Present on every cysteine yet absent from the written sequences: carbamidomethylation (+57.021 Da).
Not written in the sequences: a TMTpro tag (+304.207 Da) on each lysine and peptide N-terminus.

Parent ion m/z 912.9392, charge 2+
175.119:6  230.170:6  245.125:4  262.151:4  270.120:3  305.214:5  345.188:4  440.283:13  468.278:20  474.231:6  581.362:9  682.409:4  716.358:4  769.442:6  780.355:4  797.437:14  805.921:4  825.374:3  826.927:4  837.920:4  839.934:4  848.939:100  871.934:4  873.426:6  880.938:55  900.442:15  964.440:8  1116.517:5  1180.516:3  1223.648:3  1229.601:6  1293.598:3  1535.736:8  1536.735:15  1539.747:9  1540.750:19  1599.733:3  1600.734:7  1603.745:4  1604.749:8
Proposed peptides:
* YLTDM[Oxidation]TLEEM[Oxidation]SR, probability 35%
* YLTDM[Oxidation]TIEEM[Oxidation]SR, probability 35%
* YITDM[Oxidation]TLEEM[Oxidation]SR, probability 15%
* YITDM[Oxidation]TIEEM[Oxidation]SR, probability 10%
The sequence fits with Ile and with Leu.
Measured neutral mass: 1823.864 Da
Ion assignments, taking the likeliest candidate: 175.119 (y1), 245.125 (y2-NH3), 262.151 (y2), 305.214 (cleaved tag), 345.188 (y3-CH4SO), 440.283 (a1), 468.278 (b1), 474.231 (y4-CH4SO), 581.362 (b2), 682.409 (b3), 716.358 (y6-CH4SO), 769.442 (a4), 780.355 (y6), 797.437 (b4), 880.938 (precursor-CH4SO++), 964.440 (y8-CH4SO), 1180.516 (y10-CH4SO), 1223.648 (b8-CH4SO), 1293.598 (y11-CH4SO)

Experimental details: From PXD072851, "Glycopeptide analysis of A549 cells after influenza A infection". Sample conditions: organism: Homo sapiens; influenza A virus; strain: A549; material: cells; fraction: F14. The digesting enzyme was trypsin. Precursor fragmentation: HCD.